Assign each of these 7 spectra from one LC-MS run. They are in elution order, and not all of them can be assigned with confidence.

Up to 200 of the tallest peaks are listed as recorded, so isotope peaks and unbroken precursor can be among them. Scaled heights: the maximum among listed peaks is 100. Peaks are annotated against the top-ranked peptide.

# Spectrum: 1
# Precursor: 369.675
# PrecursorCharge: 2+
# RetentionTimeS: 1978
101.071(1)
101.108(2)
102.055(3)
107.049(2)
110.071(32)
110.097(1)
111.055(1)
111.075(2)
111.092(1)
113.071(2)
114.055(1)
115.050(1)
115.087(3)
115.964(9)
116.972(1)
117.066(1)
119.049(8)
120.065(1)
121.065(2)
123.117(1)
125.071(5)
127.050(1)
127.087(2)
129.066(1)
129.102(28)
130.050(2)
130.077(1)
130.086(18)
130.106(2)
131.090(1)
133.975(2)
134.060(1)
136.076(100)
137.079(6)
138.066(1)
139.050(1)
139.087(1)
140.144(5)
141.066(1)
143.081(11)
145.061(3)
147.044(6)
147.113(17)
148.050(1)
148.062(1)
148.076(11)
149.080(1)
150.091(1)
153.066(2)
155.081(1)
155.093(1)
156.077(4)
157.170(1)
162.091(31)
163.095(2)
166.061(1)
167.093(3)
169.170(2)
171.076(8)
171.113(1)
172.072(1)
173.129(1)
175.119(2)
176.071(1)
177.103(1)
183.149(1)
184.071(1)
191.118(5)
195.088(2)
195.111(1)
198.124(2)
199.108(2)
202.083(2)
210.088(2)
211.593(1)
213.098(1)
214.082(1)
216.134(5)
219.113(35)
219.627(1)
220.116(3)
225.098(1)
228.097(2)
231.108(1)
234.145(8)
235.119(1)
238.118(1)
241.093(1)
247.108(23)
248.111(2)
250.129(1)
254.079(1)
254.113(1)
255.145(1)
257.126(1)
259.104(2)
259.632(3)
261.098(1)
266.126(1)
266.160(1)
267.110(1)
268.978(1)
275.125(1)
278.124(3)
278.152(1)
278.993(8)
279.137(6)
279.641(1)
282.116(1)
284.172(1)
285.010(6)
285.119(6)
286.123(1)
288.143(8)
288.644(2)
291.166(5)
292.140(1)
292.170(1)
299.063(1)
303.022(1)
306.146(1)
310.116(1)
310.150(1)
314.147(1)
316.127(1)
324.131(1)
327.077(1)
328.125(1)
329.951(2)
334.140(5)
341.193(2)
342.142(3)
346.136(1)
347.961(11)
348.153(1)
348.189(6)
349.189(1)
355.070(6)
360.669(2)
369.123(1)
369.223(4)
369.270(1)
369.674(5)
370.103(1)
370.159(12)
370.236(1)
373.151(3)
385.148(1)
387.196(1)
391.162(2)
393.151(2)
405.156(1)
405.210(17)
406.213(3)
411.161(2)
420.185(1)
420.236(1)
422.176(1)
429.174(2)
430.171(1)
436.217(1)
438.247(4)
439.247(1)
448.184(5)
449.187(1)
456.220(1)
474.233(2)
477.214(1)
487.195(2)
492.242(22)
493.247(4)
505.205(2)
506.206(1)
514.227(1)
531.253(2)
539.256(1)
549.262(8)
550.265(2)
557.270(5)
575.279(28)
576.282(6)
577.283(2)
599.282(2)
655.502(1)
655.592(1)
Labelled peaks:
mz,ion
147.113,y1
234.145,y2
291.166,y3
348.189,y4
405.210,y5
492.242,y6
549.262,y7
247.108,b2
334.140,b3
391.162,b4
448.184,b5
505.205,b6
129.102,y1-H2O
130.086,y1-NH3
216.134,y2-H2O
387.196,y5-H2O
474.233,y6-H2O
531.253,y7-H2O
316.127,b3-H2O
373.151,b4-H2O
430.171,b5-H2O
487.195,b6-H2O
162.091,a1
219.113,a2
306.146,a3
360.669,precursor-H2O 2+
369.674,precursor 2+
115.050,int GG
117.066,int GS-CO
127.050,int GS-H2O
145.061,int GS
172.072,int GGG
184.071,int GSG-H2O
202.083,int GSG
259.104,int GSGG
101.108,imm(K)
136.076,imm(Y)
131.090,y1-NH3 isotope
137.079,imm(Y) isotope
163.095,a1 isotope
220.116,a2 isotope
248.111,b2 isotope
292.170,y3 isotope
349.189,y4 isotope
406.213,y5 isotope
449.187,b5 isotope
493.247,y6 isotope
506.206,b6 isotope
550.265,y7 isotope
Peptide candidates:
* (+26)-YGSGGGSK, probability 0.70
* none of these, probability 0.30

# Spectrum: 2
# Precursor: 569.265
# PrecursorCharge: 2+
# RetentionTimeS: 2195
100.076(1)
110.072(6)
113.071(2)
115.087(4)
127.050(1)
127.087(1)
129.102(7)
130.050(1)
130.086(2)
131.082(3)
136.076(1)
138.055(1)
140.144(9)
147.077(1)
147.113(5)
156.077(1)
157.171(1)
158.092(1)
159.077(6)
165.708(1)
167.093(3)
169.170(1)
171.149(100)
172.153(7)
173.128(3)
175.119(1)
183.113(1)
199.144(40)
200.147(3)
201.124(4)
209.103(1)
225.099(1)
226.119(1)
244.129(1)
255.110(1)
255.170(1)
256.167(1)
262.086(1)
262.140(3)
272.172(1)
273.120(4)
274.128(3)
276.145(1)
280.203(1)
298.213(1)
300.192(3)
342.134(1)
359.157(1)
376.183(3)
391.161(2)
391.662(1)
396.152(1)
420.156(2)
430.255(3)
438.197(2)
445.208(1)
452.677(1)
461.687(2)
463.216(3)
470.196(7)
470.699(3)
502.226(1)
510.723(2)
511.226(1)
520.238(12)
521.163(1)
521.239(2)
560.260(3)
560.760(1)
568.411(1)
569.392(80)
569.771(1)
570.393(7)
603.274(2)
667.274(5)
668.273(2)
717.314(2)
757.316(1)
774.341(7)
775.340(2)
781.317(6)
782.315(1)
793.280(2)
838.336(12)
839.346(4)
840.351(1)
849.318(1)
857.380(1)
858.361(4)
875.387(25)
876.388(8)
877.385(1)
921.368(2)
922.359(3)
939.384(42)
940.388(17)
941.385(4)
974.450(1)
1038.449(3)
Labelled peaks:
mz,ion
147.113,y1
262.140,y2
376.183,y3
463.216,y4
520.238,y5
667.274,y6
781.317,y7
391.161,y7 2+
838.336,y8
939.384,y9
470.196,y9 2+
1038.449,y10
199.144,b2
300.192,b3
129.102,y1-H2O
130.086,y1-NH3
244.129,y2-H2O
359.157,y3-NH3
445.208,y4-H2O
502.226,y5-H2O
603.274,y6-CH4SO
717.314,y7-CH4SO
774.341,y8-CH4SO
875.387,y9-CH4SO
921.368,y9-H2O
922.359,y9-NH3
438.197,y9-CH4SO 2+
461.687,y9-NH3 2+
974.450,y10-CH4SO
510.723,y10-H2O 2+
171.149,a2
560.260,precursor-H2O 2+
131.082,int TG-CO
159.077,int TG
173.128,int VT-CO
183.113,int VT-H2O
201.124,int VT
255.110,int TGN-H2O
262.086,int NM(ox)
273.120,int TGN
420.156,int TGNM(ox)
172.153,a2 isotope
200.147,b2 isotope
391.662,y7 2+ isotope
470.699,y9 2+ isotope
511.226,y10-H2O 2+ isotope
521.239,y5 isotope
560.760,precursor-H2O 2+ isotope
668.273,y6 isotope
775.340,y8-CH4SO isotope
782.315,y7 isotope
839.346,y8 isotope
840.351,y8 2nd isotope
876.388,y9-CH4SO isotope
877.385,y9-CH4SO 2nd isotope
940.388,y9 isotope
941.385,y9 2nd isotope
Peptide candidates:
* VVTGNM(ox)GSNDK, probability 0.99

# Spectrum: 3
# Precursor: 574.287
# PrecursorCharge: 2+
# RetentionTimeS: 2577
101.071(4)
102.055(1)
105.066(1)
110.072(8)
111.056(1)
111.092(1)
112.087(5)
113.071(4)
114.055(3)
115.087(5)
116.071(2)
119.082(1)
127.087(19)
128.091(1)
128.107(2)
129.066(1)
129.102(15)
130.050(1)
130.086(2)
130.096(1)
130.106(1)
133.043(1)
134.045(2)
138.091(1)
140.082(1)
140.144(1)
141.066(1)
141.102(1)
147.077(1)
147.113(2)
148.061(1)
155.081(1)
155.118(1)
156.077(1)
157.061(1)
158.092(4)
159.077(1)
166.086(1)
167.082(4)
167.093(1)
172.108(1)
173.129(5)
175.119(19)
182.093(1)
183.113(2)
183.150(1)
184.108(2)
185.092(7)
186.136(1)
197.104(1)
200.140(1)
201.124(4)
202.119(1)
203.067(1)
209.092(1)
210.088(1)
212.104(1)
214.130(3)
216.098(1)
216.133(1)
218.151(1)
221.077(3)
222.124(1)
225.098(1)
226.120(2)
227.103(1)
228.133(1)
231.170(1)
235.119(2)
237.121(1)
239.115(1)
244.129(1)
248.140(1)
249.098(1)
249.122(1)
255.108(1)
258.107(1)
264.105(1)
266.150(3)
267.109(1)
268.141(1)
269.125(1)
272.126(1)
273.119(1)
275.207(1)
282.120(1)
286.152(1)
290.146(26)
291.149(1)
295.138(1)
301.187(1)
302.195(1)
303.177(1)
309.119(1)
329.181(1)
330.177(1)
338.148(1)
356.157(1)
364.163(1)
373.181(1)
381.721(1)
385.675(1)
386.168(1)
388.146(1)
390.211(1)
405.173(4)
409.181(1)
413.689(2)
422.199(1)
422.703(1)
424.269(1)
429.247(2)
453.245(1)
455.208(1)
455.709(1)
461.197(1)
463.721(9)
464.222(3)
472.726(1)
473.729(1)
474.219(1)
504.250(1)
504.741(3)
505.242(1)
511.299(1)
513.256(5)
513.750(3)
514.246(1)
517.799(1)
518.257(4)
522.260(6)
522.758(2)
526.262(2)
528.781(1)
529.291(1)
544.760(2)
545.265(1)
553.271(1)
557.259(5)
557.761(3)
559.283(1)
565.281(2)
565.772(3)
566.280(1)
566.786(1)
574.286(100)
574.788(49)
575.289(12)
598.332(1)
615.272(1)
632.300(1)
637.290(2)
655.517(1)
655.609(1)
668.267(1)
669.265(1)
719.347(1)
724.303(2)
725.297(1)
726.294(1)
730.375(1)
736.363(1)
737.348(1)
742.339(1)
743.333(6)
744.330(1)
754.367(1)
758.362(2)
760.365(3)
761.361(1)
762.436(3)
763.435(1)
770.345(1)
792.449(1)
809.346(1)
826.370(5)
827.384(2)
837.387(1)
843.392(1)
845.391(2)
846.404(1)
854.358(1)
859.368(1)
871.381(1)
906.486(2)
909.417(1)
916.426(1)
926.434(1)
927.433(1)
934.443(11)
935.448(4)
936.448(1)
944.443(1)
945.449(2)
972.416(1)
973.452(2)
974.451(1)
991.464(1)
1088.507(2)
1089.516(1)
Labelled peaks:
mz,ion
175.119,y1
303.177,y2
390.211,y3
724.303,y6
837.387,y7
934.443,y8
214.130,b1
424.269,b3
511.299,b4
598.332,b5
758.362,b6
845.391,b7
973.452,b8
158.092,y1-NH3
286.152,y2-NH3
373.181,y3-NH3
267.109,y4-NH3 2+
916.426,y8-H2O
827.384,b7-H2O
186.136,a1
565.281,precursor-H2O 2+
565.772,precursor-NH3 2+
574.286,precursor 2+
101.071,imm(Q)
112.087,imm(R-NH3)
133.043,imm(C(cam))
574.788,precursor 2+ isotope
575.289,precursor 2+ 2nd isotope
935.448,y8 isotope
936.448,y8 2nd isotope
974.451,b8 isotope
Peptide candidates:
* (cam)-RPISSC(cam)SQR, probability 0.80
* none of these, probability 0.20

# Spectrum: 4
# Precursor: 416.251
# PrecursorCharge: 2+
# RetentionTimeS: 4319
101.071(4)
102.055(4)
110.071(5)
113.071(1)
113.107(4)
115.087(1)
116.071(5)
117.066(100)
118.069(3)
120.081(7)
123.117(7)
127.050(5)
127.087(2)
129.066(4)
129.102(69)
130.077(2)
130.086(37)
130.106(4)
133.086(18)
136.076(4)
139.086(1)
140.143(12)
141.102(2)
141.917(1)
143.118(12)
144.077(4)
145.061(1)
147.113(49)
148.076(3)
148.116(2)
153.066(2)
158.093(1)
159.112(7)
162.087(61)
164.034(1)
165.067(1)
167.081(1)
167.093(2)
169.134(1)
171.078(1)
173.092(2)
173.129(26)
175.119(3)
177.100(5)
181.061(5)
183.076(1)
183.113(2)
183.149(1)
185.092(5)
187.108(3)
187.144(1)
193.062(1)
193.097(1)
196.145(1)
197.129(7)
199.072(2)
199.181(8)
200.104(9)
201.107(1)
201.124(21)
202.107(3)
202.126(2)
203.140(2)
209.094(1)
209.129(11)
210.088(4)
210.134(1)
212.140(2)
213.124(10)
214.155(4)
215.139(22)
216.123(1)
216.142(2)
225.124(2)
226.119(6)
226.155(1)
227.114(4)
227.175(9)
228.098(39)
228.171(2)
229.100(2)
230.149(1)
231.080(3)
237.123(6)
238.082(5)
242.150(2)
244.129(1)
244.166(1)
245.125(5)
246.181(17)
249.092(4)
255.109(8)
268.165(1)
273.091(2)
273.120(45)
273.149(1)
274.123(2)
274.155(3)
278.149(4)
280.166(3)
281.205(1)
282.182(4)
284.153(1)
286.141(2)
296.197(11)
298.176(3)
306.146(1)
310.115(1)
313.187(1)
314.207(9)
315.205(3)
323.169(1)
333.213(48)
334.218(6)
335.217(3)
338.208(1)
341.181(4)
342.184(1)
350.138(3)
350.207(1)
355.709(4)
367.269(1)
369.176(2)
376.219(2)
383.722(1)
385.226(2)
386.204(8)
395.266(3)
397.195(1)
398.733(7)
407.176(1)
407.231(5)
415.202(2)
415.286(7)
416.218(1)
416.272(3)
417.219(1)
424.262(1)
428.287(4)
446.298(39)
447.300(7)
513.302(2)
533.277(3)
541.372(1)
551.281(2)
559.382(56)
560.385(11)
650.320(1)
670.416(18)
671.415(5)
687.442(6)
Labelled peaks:
mz,ion
147.113,y1
246.181,y2
333.213,y3
446.298,y4
559.382,y5
687.442,y6
145.061,b1
273.120,b2
386.204,b3
129.102,y1-H2O
130.086,y1-NH3
228.171,y2-H2O
315.205,y3-H2O
428.287,y4-H2O
215.139,y4-NH3 2+
541.372,y5-H2O
670.416,y6-NH3
335.217,y6-H2O 2+
255.109,b2-H2O
369.176,b3-NH3
117.066,a1
245.125,a2
159.112,int SV-CO
173.129,int LS-CO
183.113,int LS-H2O
187.108,int SV
199.181,int IL-CO
201.124,int LS
214.155,int QI-CO
227.175,int IL
242.150,int QI
296.197,int ILS-H2O
314.207,int ILS
101.071,imm(Q)
118.069,a1 isotope
130.106,y1-H2O isotope
148.116,y1 isotope
202.126,int LS isotope
274.123,b2 isotope
334.218,y3 isotope
447.300,y4 isotope
560.385,y5 isotope
671.415,y6-NH3 isotope
Peptide candidates:
* (cam)-SQILSVK, probability 0.90

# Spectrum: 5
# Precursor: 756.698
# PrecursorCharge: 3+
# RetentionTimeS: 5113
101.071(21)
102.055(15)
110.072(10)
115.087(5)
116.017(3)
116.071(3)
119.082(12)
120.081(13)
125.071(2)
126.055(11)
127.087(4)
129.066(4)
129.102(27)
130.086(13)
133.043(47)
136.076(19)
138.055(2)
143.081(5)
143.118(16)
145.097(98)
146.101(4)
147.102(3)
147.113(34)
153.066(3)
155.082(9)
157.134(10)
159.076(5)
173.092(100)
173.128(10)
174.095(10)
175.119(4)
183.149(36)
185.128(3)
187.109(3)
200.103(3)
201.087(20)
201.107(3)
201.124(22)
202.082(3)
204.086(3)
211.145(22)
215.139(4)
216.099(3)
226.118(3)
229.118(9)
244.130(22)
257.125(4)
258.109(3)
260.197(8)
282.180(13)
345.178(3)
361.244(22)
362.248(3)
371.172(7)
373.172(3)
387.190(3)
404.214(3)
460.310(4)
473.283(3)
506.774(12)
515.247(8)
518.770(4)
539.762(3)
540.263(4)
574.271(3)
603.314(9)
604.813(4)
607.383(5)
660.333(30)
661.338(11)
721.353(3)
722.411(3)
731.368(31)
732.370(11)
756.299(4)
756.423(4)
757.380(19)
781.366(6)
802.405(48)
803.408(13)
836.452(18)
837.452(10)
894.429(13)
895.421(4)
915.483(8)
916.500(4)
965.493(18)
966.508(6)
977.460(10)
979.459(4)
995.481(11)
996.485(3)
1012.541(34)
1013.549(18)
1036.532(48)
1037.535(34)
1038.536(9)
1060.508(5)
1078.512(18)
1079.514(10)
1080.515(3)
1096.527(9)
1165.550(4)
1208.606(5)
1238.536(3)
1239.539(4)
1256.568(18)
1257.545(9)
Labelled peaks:
mz,ion
147.113,y1
404.214,y3
603.314,y5
660.333,y6
731.368,y7
802.405,y8
915.483,y9
1012.541,y10
506.774,y10 2+
201.124,b2
373.172,b4
894.429,b8
995.481,b9
1096.527,b10
1256.568,b11
129.102,y1-H2O
130.086,y1-NH3
387.190,y3-NH3
515.247,y4-NH3
977.460,b9-H2O
1078.512,b10-H2O
539.762,b10-H2O 2+
173.128,a2
345.178,a4
200.103,int AAG
257.125,int GAQ
282.180,int PLA
101.071,imm(Q)
102.055,imm(E)
110.072,imm(H)
133.043,imm(C(cam))
540.263,b10-H2O 2+ isotope
661.338,y6 isotope
732.370,y7 isotope
803.408,y8 isotope
996.485,b9 isotope
1013.549,y10 isotope
1079.514,b10-H2O isotope
1080.515,b10-H2O 2nd isotope
Peptide candidates:
* VTGDH(cam)VDLTTC(cam)PLAAGAQQEK, probability 0.35
* none of these, probability 0.65

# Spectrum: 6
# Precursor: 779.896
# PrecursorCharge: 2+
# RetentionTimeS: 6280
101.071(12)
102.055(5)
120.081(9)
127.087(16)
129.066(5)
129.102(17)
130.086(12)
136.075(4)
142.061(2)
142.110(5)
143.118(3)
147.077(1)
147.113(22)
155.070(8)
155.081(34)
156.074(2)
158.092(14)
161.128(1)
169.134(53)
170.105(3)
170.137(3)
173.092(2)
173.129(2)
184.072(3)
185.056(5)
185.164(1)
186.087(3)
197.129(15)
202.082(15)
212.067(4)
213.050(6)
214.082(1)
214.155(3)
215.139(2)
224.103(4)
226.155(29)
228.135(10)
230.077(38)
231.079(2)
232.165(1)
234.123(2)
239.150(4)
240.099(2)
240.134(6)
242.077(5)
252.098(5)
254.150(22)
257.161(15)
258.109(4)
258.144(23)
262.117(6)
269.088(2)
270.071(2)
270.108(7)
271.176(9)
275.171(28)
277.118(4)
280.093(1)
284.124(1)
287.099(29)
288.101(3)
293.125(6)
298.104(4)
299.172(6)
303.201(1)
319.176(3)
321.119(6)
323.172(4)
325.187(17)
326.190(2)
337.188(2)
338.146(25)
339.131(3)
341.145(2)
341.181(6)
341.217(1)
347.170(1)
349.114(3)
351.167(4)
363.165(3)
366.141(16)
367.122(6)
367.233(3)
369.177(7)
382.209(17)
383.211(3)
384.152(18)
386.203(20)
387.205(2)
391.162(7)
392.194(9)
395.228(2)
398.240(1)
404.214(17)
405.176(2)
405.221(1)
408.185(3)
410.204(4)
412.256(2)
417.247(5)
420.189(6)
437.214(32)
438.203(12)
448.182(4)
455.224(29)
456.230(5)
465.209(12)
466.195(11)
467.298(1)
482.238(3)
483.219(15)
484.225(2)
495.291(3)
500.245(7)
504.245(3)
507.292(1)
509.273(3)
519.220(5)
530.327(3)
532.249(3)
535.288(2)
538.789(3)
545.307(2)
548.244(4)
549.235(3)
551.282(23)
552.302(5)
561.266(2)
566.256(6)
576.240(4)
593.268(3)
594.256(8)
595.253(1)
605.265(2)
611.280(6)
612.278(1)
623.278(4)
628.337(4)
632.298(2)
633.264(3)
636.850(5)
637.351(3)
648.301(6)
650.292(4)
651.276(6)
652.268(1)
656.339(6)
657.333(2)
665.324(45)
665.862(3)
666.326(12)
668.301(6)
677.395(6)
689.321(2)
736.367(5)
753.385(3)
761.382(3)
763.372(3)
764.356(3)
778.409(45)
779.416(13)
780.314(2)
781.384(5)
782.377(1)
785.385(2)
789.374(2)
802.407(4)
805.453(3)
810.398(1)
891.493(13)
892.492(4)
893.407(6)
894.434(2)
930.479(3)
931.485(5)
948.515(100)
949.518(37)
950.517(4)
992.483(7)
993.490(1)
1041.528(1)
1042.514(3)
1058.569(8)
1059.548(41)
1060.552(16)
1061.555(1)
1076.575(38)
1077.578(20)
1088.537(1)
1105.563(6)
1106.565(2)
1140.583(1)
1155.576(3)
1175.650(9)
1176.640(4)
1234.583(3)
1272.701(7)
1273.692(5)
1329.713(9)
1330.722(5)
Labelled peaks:
mz,ion
147.113,y1
275.171,y2
404.214,y3
551.282,y4
665.324,y5
891.493,y7
948.515,y8
1076.575,y9
538.789,y9 2+
1175.650,y10
1272.701,y11
636.850,y11 2+
1329.713,y12
230.077,b2
287.099,b3
384.152,b4
483.219,b5
611.280,b6
668.301,b7
1155.576,b11
129.102,y1-H2O
130.086,y1-NH3
257.161,y2-H2O
258.144,y2-NH3
386.203,y3-H2O
648.301,y5-NH3
761.382,y6-NH3
931.485,y8-NH3
1058.569,y9-H2O
1059.548,y9-NH3
628.337,y11-NH3 2+
212.067,b2-H2O
269.088,b3-H2O
366.141,b4-H2O
465.209,b5-H2O
593.268,b6-H2O
594.256,b6-NH3
650.292,b7-H2O
651.276,b7-NH3
763.372,b8-H2O
764.356,b8-NH3
202.082,a2
455.224,a5
127.087,int GP-CO
155.081,int GP
158.092,int QG-CO
169.134,int PV-CO
186.087,int QG
197.129,int PV
228.135,int VQ
234.123,int NF-CO
240.099,int EQ-H2O
254.150,int GPV
258.109,int EQ
262.117,int NF
270.108,int DGP
277.118,int FE
299.172,int QGI
325.187,int PVQ
341.217,int IIN
369.177,int DGPV
382.209,int GPVQ
391.162,int NFE
398.240,int VQGI
405.176,int FEQ
412.256,int QGII
495.291,int PVQGI
504.245,int INFE
519.220,int NFEQ
101.071,imm(Q)
102.055,imm(E)
120.081,imm(F)
170.137,int PV-CO isotope
231.079,b2 isotope
288.101,b3 isotope
326.190,int PVQ isotope
383.211,int GPVQ isotope
387.205,y3-H2O isotope
405.221,y3 isotope
456.230,a5 isotope
484.225,b5 isotope
612.278,b6 isotope
637.351,y11 2+ isotope
666.326,y5 isotope
892.492,y7 isotope
949.518,y8 isotope
950.517,y8 2nd isotope
1060.552,y9-NH3 isotope
1061.555,y9-NH3 2nd isotope
1077.578,y9 isotope
1330.722,y12 isotope
Peptide candidates:
* (cam)-GDGPVQGIINFEQK, probability 0.40
* GD(cam)GPVQGIINFEQK, probability 0.25
* none of these, probability 0.35

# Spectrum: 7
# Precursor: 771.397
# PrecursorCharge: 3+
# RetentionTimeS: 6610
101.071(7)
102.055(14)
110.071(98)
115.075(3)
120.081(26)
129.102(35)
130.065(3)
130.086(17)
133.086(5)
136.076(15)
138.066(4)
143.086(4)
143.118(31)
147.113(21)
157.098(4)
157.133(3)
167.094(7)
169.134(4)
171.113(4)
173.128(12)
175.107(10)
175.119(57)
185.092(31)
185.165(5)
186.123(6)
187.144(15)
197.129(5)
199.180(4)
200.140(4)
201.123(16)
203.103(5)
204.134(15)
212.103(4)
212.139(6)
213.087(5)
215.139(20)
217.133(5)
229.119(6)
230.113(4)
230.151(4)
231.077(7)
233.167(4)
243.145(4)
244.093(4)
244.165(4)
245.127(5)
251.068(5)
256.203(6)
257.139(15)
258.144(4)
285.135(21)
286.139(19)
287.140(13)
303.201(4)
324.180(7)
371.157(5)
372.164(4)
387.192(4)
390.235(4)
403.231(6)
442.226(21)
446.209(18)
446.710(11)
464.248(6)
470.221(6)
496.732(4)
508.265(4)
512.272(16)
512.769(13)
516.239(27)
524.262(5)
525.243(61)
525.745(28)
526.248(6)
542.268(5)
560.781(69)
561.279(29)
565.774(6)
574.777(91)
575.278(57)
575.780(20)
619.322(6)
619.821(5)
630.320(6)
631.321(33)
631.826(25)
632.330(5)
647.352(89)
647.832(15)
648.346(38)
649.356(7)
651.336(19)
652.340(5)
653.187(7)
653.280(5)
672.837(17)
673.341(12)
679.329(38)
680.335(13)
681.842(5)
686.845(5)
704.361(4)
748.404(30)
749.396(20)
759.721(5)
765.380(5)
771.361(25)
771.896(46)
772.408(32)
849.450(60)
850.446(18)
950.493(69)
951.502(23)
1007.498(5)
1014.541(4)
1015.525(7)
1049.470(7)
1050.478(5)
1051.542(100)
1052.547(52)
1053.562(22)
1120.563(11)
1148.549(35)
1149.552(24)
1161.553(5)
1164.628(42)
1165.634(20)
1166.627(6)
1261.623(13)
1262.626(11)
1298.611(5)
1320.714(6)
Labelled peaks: no assignments
Peptide candidates: unknown

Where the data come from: Sample source (organism): Homo sapiens. Proteins were subjected to digestion with trypsin. The instrument in this experiment was Q Exactive; ions were fragmented by HCD.